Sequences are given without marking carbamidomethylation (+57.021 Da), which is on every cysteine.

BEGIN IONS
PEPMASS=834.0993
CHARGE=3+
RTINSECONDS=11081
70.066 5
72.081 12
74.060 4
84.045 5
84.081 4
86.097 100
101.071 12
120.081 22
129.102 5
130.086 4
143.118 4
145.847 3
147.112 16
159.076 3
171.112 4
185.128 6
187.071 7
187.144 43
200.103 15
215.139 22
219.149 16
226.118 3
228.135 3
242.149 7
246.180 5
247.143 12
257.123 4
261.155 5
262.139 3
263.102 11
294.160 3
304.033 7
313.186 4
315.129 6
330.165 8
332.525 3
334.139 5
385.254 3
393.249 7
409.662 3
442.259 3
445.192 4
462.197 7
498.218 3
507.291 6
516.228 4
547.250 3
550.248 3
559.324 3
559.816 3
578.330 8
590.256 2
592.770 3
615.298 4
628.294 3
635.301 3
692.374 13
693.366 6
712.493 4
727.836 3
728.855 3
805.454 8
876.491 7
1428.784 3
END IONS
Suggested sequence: FVGTTESSIFDAQAGIALNANFVK
Match confidence: 90%
Formula: C113H174N28O36; Precursor mass error: +4.6 ppm; Bonds covered: 11 of 23; Source protein: Glyceraldehyde-3-phosphate dehydrogenase (CNAG_06699, J9VRH1); Residues: 286-309
Fragment ions: 72.081 [imm V], 74.060 [y1^2], 84.045 [imm E-H2O], 84.081 [imm K-NH3], 86.097 [imm L/I], 101.071 [imm Q], 120.081 [imm F], 129.102 [y1-H2O], 130.086 [y1-NH3], 143.118 [internal GI-CO], 147.112 [y1], 159.076 [internal GT], 171.112 [internal GI], 185.128 [internal IA], 187.071 [internal DA], 200.103 [internal AQ], 219.149 [a2], 228.135 [internal LN], 242.149 [internal AGI], 246.180 [y2], 247.143 [b2], 257.123 [internal QAG], 263.102 [internal FD], 313.186 [internal AGIA], 315.129 [internal DAQ], 334.139 [internal FDA], 393.249 [y3], 462.197 [internal FDAQ], 507.291 [y4], 559.324 [y11^2], 578.330 [y5], 635.301 [b6], 692.374 [y6], 805.454 [y7], 876.491 [y8]

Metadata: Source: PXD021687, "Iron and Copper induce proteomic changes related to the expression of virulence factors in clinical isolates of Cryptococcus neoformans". Sample source (organism): Cryptococcus neoformans VNI. Recorded for this sample: strain: clinical isolate 2807 (VNI); material: cytoplasmic protein extract of yeast cells; medium: minimal medium. Proteolytic enzyme: trypsin. Analysis was carried out on Q Exactive HF.